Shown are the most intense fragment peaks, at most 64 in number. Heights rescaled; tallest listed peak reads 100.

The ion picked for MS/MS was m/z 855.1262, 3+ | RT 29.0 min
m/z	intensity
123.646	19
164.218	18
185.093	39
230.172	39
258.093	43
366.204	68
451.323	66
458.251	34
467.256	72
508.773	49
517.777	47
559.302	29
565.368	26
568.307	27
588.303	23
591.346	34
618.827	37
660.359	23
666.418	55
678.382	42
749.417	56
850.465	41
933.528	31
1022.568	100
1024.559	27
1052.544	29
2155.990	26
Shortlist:
1. [+304.2071]-GTGASATTTTTSTVPC[+57.0215]VTNK[+304.2071] (90%)
PTMs: a TMTpro tag on the N-terminus, carbamidomethylation on C16 and a TMTpro tag on K20
Formula: C94[13C]14H185N25[15N]4O39S
Theoretical neutral mass: 2562.3456 Da
Precursor mass error: +4.3 ppm
Matched intensity: 42%
Bonds covered: 8 of 19
Ions assigned:
| m/z | ion |
|---|---|
| 451.32 | y1 |
| 565.37 | y2 |
| 666.42 | y3 |
| 1022.57 | y6 |
| 591.35 | b4 |
| 678.38 | b5 |
| 749.42 | b6 |
| 850.47 | b7 |
| 258.09 | internal-PC[+57.0215] |

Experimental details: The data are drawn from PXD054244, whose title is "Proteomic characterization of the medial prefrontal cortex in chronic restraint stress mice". The sample derives from Mus musculus. Sample conditions: material: medial prefrontal cortex. Proteolysis was carried out with trypsin. Acquisition was done on Orbitrap Fusion Lumos.